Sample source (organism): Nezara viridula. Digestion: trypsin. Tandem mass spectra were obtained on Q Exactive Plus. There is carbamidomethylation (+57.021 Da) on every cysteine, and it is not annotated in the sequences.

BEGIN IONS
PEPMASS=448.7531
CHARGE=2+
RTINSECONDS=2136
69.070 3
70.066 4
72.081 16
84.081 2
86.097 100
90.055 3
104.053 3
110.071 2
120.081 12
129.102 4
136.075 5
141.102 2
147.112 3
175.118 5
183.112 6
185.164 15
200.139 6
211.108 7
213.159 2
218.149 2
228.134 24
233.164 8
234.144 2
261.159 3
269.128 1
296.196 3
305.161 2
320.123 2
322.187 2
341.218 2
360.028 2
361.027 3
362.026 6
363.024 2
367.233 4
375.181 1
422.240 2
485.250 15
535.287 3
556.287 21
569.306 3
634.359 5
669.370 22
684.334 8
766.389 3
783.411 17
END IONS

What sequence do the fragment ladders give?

Converting the precursor at m/z 448.7531 (2+) to neutral mass gives 895.492 Da.

In the y series, reading runs from the C-terminus and begins at water plus a proton (19.018):
y1 175.118: +156.100 = R
y2 322.187: +147.069 = F
y3 485.250: +163.063 = Y
y4 556.287: +71.037 = A
y5 669.370: +113.083 = L/I
y6 783.411: +114.041 = N
From the last y ion up to MH+: 113.09 = L/I

b ions in order from the N-terminus, measured from a proton (1.007):
b2 228.134: +227.127 = maybe A + R, or L/I + N, or Q + V; order not shown
b3 341.218: +113.084 = L/I

Peptide match INLAYFR; calc. mass 895.492 Da. The masses do not tell L from I, so that choice is not read from the ladders.

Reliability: 0.99
Identified fragments: 175.118 y1, 322.187 y2, 485.250 y3, 556.287 y4, 669.370 y5, 783.411 y6, 228.134 b2, 341.218 b3, 305.161 y2-NH3, 766.389 y6-NH3, 211.108 b2-NH3, 200.139 a2, 86.097 Imm-L/I, 120.081 Imm-F, 136.075 Imm-Y